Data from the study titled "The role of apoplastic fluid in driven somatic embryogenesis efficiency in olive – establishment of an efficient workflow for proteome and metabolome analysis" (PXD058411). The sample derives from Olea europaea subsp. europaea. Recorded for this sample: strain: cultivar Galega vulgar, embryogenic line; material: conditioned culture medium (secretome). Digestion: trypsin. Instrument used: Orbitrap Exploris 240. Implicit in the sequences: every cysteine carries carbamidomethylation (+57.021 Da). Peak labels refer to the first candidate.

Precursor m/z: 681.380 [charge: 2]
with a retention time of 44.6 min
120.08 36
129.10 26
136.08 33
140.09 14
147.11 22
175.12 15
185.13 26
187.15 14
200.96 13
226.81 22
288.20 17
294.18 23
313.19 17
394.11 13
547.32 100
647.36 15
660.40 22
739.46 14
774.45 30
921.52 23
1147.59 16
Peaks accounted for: 147.11: y1 | 294.18: y2 | 547.32: y5 | 660.40: y6 | 774.45: y7 | 921.52: y8 | 185.13: b2 | 313.19: b3 | 129.10: y1-H2O | 120.08: imm(F)
Suggested sequence: LAQQFNIPGVFK, probability 0.99
PTMs: none
Theoretical neutral mass: 1360.7503 Da
Bonds covered: 8 of 11
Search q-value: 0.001
Protein match: Monocopper oxidase SKU5 (OLEA9_A000026, A0A8S0T8Q5)
Location: 404-415
Species: Olea europaea
Measured neutral mass: 1360.745 Da